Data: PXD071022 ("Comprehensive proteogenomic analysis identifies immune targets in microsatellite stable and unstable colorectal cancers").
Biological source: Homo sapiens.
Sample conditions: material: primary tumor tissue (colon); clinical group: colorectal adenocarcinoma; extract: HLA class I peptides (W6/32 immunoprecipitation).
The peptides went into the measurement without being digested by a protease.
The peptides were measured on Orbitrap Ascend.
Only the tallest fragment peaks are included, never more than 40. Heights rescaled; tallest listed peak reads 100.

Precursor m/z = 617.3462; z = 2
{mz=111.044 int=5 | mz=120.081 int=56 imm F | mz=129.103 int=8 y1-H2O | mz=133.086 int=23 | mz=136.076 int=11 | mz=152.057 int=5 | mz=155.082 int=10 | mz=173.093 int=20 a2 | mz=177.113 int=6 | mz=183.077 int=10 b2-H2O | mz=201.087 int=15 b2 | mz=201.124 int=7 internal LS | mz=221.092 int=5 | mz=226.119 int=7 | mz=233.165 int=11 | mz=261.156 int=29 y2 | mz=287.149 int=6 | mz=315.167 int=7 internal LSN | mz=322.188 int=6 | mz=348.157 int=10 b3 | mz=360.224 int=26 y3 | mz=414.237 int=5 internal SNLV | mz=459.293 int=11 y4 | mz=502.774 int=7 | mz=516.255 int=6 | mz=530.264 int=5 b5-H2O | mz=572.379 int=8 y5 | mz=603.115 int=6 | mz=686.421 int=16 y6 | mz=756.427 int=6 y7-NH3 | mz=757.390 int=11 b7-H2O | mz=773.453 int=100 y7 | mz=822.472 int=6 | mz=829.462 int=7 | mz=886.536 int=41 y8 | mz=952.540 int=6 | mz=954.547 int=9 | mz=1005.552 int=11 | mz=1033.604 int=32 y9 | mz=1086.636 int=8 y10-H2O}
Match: EAFLSNLVVNK
Estimated confidence: 99%
Close rivals: none
PTMs: none; Molecular formula: C56H92N14O17; Calculated mass: 1232.6765 Da; Precursor error: +1.1 ppm; Share of listed intensity explained: 74%; Source protein: 26S proteasome non-ATPase regulatory subunit 12 (PSMD12, O00232); Residues: 390-400; Observed mass: 1232.678 Da; Order taken from the database: E1-A2, N10-K11